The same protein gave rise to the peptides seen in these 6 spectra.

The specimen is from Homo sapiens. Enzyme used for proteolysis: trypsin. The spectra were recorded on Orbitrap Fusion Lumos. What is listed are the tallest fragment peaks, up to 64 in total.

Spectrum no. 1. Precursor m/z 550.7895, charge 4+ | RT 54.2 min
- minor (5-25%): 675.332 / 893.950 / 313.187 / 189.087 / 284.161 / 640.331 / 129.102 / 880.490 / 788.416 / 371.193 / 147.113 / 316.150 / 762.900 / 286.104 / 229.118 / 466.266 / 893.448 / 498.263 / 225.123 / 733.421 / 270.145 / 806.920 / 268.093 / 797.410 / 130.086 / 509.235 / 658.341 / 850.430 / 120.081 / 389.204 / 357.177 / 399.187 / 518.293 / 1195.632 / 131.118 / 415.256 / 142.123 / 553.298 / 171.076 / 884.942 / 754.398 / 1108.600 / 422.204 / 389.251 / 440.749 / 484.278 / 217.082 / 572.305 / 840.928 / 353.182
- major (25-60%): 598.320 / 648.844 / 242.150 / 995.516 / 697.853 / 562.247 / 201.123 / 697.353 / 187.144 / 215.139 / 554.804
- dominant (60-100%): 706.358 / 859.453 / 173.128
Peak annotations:
* 147.113 = y1 +K
* 389.251 = y3 +NK
* 518.293 = y4 +E
* 733.421 = y6 +SK
* 880.490 = y7 +F
* 440.749 = y7^2
* 995.516 = y8 +D
* 498.263 = y8^2
* 1108.600 = y9 +L
* 554.804 = y9^2
* 1195.632 = y10 +S
* 598.320 = y10^2
* 648.844 = y11^2 +T
* 706.358 = y12^2 +D
* 762.900 = y13^2 +L
* 893.448 = y16^2 +SSS
* 215.139 = b2 +IT
* 415.256 = b4 +SL
* 129.102 = y1-H2O
* 130.086 = y1-NH3
* 640.331 = y11-NH3^2
* 697.353 = y12-H2O^2
* 797.410 = y14-H2O^2
* 840.928 = y15-H2O^2
* 884.942 = y16-NH3^2
* 284.161 = b3-H2O
* 484.278 = b5-H2O
* 658.341 = b7-H2O
* 187.144 = a2
* 171.076 = TS-H2O internal
* 173.128 = SL-CO internal
* 189.087 = TS internal
* 201.123 = SL internal
* 217.082 = DT internal
* 229.118 = LD internal
* 316.150 = SLD internal
* 389.204 = TSLS internal
* 120.081 = imm F
* 697.853 = y12-H2O^2+i
* 893.950 = y16^2+i
Rank 1: ITSLSSSLDTSLDFSKENKK 0.99

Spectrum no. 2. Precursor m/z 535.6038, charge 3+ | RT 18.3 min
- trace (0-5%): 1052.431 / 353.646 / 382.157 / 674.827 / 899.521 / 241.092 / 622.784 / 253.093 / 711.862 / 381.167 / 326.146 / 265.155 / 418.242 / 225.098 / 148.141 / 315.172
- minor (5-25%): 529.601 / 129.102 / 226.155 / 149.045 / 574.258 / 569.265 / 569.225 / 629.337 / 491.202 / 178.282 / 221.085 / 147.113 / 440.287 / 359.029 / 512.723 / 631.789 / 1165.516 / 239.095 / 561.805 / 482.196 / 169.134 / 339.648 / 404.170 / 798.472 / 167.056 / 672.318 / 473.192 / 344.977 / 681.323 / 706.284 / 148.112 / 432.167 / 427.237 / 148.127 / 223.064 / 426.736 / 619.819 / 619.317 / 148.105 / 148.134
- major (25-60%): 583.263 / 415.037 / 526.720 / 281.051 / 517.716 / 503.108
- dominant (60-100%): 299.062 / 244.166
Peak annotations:
* 147.113 = y1 +K
* 244.166 = y2 +P
* 440.287 = y4 +PV
* 798.472 = y8
* 899.521 = y9 +T
* 432.167 = b3 +C[+57.0215]DR
* 569.225 = b4 +H
* 706.284 = b5 +H
* 353.646 = b5^2
* 404.170 = b6^2 +T
* 491.202 = b8^2 +SS
* 1052.431 = b9 +A
* 526.720 = b9^2
* 1165.516 = b10 +I
* 583.263 = b10^2
* 631.789 = b11^2 +P
* 681.323 = b12^2 +V
* 129.102 = y1-H2O
* 226.155 = y2-H2O
* 482.196 = b8-H2O^2
* 517.716 = b9-H2O^2
* 574.258 = b10-H2O^2
* 622.784 = b11-H2O^2
* 672.318 = b12-H2O^2
* 529.601 = p-H2O^3
* 326.146 = HTS internal
Rank 1: C[+57.0215]DRHHTSSAIPVPK 0.99

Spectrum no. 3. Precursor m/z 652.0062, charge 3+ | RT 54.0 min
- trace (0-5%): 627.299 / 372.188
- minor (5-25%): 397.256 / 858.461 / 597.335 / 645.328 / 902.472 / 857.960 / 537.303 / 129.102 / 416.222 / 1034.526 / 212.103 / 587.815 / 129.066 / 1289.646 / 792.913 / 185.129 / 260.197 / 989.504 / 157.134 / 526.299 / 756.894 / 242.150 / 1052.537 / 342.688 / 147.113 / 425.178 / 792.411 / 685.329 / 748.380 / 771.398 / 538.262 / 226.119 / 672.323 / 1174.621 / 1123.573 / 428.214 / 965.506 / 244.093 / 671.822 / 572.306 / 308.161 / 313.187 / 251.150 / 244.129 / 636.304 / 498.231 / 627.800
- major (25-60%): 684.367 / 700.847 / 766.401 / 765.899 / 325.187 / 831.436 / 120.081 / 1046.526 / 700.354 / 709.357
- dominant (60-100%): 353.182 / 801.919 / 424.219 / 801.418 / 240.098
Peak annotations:
* 147.113 = y1 +K
* 260.197 = y2 +L
* 397.256 = y3 +H
* 526.299 = y4 +E
* 597.335 = y5 +A
* 684.367 = y6 +S
* 342.688 = y6^2
* 831.436 = y7 +F
* 416.222 = y7^2
* 902.472 = y8 +A
* 989.504 = y9 +S
* 1046.526 = y10 +G
* 1174.621 = y11 +K
* 587.815 = y11^2
* 1289.646 = y12 +D
* 645.328 = y12^2
* 709.357 = y13^2 +Q
* 765.899 = y14^2 +L
* 801.418 = y15^2 +A
* 857.960 = y16^2 +I
* 572.306 = y16^3
* 240.098 = b2 +[-17.0265]-QQ
* 353.182 = b3 +I
* 424.219 = b4 +A
* 537.303 = b5 +L
* 965.506 = b9
* 1052.537 = b10 +S
* 1123.573 = b11 +A
* 129.102 = y1-H2O
* 700.354 = y13-H2O^2
* 700.847 = y13-NH3^2
* 756.894 = y14-H2O^2
* 792.411 = y15-H2O^2
* 1034.526 = b10-H2O
* 212.103 = a2
* 325.187 = a3
* 157.134 = IA-CO internal
* 185.129 = IA internal
* 242.150 = QI internal
* 244.093 = QD internal
* 244.129 = DK internal
* 251.150 = HL internal
* 313.187 = QIA internal
* 372.188 = QDK internal
* 425.178 = SAEH internal
* 428.214 = ALQD internal
* 120.081 = imm F
* 766.401 = y14^2+i
* 792.913 = y15-H2O^2+i
* 801.919 = y15^2+i
* 858.461 = y16^2+i
Rank 1: [-17.0265]-QQIALQDKGSAFSAEHLK 0.99

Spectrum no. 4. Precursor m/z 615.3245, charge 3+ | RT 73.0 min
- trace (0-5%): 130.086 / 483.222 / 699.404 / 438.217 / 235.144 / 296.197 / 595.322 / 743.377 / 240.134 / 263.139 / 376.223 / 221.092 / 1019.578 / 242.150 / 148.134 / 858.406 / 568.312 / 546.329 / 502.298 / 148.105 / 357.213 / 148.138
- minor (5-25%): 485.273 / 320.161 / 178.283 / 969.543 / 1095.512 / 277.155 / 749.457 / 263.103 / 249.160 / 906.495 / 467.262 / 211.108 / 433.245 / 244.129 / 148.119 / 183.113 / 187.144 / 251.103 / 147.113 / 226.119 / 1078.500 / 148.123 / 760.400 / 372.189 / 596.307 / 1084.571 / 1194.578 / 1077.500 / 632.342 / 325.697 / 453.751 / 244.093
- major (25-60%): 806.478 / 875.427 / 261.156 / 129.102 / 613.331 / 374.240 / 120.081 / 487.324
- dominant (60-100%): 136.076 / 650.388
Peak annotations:
* 147.113 = y1 +K
* 261.156 = y2 +N
* 374.240 = y3 +L
* 487.324 = y4 +L
* 650.388 = y5 +Y
* 325.697 = y5^2
* 749.457 = y6 +V
* 806.478 = y7 +G
* 969.543 = y8 +Y
* 1084.571 = y9 +D
* 244.093 = b3 +GGE
* 372.189 = b4 +K
* 485.273 = b5 +L
* 613.331 = b6 +Q
* 760.400 = b7 +F
* 875.427 = b8 +D
* 438.217 = b8^2
* 1095.512 = b10 +YG
* 1194.578 = b11 +V
* 129.102 = y1-H2O
* 130.086 = y1-NH3
* 244.129 = y2-NH3
* 357.213 = y3-NH3
* 467.262 = b5-H2O
* 595.322 = b6-H2O
* 596.307 = b6-NH3
* 743.377 = b7-NH3
* 858.406 = b8-NH3
* 1077.500 = b10-H2O
* 221.092 = YG internal
* 235.144 = VY-CO internal
* 242.150 = LQ internal
* 249.160 = YL-CO internal
* 263.103 = FD internal
* 263.139 = VY internal
* 277.155 = YL internal
* 320.161 = YGV internal
* 376.223 = VYL internal
* 433.245 = GVYL internal
* 483.222 = YGVY internal
* 120.081 = imm F
* 136.076 = imm Y
Rank 1: GGEKLQFDYGVYLLNK 0.99

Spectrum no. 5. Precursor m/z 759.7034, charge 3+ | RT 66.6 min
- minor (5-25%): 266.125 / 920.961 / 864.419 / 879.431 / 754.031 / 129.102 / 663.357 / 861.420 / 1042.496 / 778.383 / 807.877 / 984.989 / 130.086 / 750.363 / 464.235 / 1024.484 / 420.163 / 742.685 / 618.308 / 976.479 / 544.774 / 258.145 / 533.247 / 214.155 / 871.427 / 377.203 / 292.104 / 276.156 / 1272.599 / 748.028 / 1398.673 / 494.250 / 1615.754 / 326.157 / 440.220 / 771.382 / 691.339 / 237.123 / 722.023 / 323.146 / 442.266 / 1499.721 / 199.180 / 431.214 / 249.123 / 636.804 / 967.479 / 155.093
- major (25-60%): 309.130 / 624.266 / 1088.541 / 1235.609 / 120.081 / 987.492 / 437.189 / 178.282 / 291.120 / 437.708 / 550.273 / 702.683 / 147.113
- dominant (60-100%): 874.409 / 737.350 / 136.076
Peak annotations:
* 147.113 = y1 +K
* 276.156 = y2 +E
* 377.203 = y3 +T
* 464.235 = y4 +S
* 624.266 = y5 +C[+57.0215]
* 737.350 = y6 +L
* 874.409 = y7 +H
* 437.708 = y7^2
* 987.492 = y8 +L
* 494.250 = y8^2
* 1088.541 = y9 +T
* 544.774 = y9^2
* 1235.609 = y10 +F
* 618.308 = y10^2
* 1398.673 = y11 +Y
* 1499.721 = y12 +T
* 750.363 = y12^2
* 807.877 = y13^2 +D
* 864.419 = y14^2 +L
* 920.961 = y15^2 +L
* 984.989 = y16^2 +Q
* 702.683 = y17^3 +H
* 309.130 = b3 +NGH
* 437.189 = b4 +Q
* 550.273 = b5 +L
* 663.357 = b6 +L
* 778.383 = b7 +D
* 879.431 = b8 +T
* 440.220 = b8^2
* 1042.496 = b9 +Y
* 129.102 = y1-H2O
* 130.086 = y1-NH3
* 258.145 = y2-H2O
* 976.479 = y16-NH3^2
* 291.120 = b3-H2O
* 292.104 = b3-NH3
* 420.163 = b4-NH3
* 533.247 = b5-NH3
* 861.420 = b8-H2O
* 431.214 = b8-H2O^2
* 1024.484 = b9-H2O
* 1272.599 = b11-H2O
* 636.804 = b11-H2O^2
* 754.031 = p-NH3^3
* 249.123 = FT internal
* 266.125 = HQ internal
* 323.146 = GHQ internal
* 120.081 = imm F
* 136.076 = imm Y
Rank 1: NGHQLLDTYFTLHLC[+57.0215]STEK 0.99

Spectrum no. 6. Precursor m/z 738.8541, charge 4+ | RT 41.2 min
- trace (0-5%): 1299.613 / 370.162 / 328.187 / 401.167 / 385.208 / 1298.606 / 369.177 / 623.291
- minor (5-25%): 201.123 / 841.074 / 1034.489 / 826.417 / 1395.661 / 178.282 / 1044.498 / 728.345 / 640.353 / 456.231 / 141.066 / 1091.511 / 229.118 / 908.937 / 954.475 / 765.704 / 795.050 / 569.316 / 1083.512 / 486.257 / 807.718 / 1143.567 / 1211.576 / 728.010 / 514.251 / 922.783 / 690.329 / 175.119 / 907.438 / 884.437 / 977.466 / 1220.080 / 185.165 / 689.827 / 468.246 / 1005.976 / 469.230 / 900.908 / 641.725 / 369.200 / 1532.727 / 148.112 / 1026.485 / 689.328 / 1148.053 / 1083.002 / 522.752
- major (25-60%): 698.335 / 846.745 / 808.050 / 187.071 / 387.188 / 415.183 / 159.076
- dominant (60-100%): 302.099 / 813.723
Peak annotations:
* 175.119 = y1 +R
* 369.200 = y3 +GH
* 456.231 = y4 +S
* 569.316 = y5 +L
* 640.353 = y6 +A
* 826.417 = y8 +GE
* 954.475 = y9 +Q
* 1083.512 = y10 +E
* 1211.576 = y11 +Q
* 1298.606 = y12 +S
* 1395.661 = y13 +P
* 698.335 = y13^2
* 1532.727 = y14 +H
* 908.937 = y17^2 +ANV
* 977.466 = y18^2 +H
* 1005.976 = y19^2 +G
* 1034.489 = y20^2 +G
* 1091.511 = y21^2 +N
* 728.010 = y21^3
* 1148.053 = y22^2 +L
* 765.704 = y22^3
* 1220.080 = y24^2 +GS
* 813.723 = y24^3
* 846.745 = y25^3 +V
* 884.437 = y26^3 +L
* 922.783 = y27^3 +D
* 187.071 = b2 +GE
* 302.099 = b3 +D
* 415.183 = b4 +L
* 514.251 = b5 +V
* 469.230 = y9-NH3^2
* 689.328 = y13-H2O^2
* 689.827 = y13-NH3^2
* 1083.002 = y21-NH3^2
* 159.076 = a2
* 387.188 = a4
* 486.257 = a5
* 201.123 = SL internal
* 229.118 = DL internal
* 328.187 = DLV internal
* 385.208 = DLVG internal
* 690.329 = y13-NH3^2+i
* 728.345 = y21^3+i
* 1299.613 = y12+i
Rank 1: GEDLVGSLNGGHANVHPSQEQGEALSGHR 0.99

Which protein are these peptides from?
UV radiation resistance-associated gene protein (UVRAG, Q9P2Y5).

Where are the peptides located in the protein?
NGHQLLDTYFTLHLCSTEK (57-75), QQIALQDKGSAFSAEHLK (268-285), GGEKLQFDYGVYLLNK (416-431), CDRHHTSSAIPVPK (466-479), ITSLSSSLDTSLDFSKENKK (544-563), GEDLVGSLNGGHANVHPSQEQGEALSGHR (565-593).

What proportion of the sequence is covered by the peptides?
A total of 116 of 699 residues (17%).